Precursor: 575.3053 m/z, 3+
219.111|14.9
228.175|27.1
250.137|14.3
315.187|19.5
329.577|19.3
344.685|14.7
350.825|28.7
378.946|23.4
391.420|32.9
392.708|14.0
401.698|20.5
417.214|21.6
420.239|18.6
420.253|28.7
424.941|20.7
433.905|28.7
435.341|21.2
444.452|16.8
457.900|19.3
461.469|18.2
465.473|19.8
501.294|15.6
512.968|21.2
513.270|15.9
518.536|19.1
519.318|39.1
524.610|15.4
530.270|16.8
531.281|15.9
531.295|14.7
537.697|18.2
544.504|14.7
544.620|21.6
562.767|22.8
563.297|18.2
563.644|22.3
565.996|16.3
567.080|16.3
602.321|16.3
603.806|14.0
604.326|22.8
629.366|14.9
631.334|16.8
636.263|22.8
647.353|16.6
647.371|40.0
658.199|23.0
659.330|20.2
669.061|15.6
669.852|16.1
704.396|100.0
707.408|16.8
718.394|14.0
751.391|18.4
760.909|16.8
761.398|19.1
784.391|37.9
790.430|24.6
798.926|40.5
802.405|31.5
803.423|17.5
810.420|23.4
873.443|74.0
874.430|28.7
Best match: SGQLKSGGSAFGQVKSSV (confidence 90%)
Modifications: none | Monoisotopic mass: 1722.8901 Da | Error: +2.3 ppm | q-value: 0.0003 | Residues whose order the peaks leave open: S1-G2, Q3-L4, K5-S9, K15-V18
Fragment assignments: 315.19 (y6-H2O 2+); 392.71 (b9-H2O 2+); 420.24 (y4); 501.29 (y5-H2O); 519.32 (y5); 530.27 (b12-H2O 2+); 629.37 (y6-H2O); 647.37 (y6); 669.85 (y14 2+); 704.40 (y7); 751.39 (b16-H2O 2+); 784.39 (b9-H2O); 790.43 (y16 2+); 802.41 (b9); 810.42 (y17-NH3 2+); 873.44 (b10)

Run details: Source species: Mus musculus. The study builds a DIA-MS peptidomics workflow for mouse plasma, using organ-derived peptides to make empirical spectral libraries. Peptide extracts from plasma and eleven organs were acquired by DDA and DIA, used to build libraries, and then applied to plasma DIA data. Sample details: material: muscle; extract: endogenous peptide extract. Enzyme field: none; sample not digested. Instrument = timsTOF HT.